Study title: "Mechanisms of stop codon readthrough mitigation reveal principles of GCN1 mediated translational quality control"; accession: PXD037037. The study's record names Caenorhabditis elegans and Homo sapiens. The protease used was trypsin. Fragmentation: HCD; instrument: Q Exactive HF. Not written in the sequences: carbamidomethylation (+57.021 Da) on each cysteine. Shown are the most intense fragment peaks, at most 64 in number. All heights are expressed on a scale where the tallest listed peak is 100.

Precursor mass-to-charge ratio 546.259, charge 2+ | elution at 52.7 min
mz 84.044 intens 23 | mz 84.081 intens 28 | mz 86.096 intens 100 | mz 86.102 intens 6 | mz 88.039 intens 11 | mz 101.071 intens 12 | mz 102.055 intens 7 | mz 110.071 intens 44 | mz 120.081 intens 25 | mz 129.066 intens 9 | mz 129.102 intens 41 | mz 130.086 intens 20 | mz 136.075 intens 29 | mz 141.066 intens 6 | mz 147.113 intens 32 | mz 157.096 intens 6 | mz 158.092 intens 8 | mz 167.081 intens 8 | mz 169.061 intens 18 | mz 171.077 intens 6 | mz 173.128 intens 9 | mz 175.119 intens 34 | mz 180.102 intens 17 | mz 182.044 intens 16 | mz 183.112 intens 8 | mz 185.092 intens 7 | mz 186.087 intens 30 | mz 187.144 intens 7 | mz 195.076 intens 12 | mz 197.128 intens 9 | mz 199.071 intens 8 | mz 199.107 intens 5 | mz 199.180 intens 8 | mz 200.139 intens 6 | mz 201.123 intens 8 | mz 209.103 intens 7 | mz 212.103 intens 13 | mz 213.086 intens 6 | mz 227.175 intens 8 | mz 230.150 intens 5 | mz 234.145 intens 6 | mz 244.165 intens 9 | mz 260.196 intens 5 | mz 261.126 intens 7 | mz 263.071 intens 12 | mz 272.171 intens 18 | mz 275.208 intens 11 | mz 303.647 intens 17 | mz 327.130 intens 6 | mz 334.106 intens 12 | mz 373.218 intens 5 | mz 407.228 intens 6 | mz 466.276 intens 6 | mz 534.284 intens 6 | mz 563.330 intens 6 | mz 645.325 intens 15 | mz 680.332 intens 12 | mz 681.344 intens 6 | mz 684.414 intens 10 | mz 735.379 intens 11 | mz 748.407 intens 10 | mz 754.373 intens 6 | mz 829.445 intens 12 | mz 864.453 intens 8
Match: DM[+15.9949]AIFWHR
Certainty: 0.98
PTMs: oxidation on M2; Matched intensity: 32%; Backbone bonds with an ion: 4 of 7; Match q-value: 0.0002; Organism: Homo sapiens; Order taken from the database: D1-M2, F5-H7
Peak labels: 175.119: y1; 645.325: y4; 829.445: y6; 263.071: b2; 334.106: b3; 158.092: y1-NH3; 199.071: b2-CH4SO; 88.039: a1; 86.096: imm L/I; 110.071: imm H; 120.081: imm F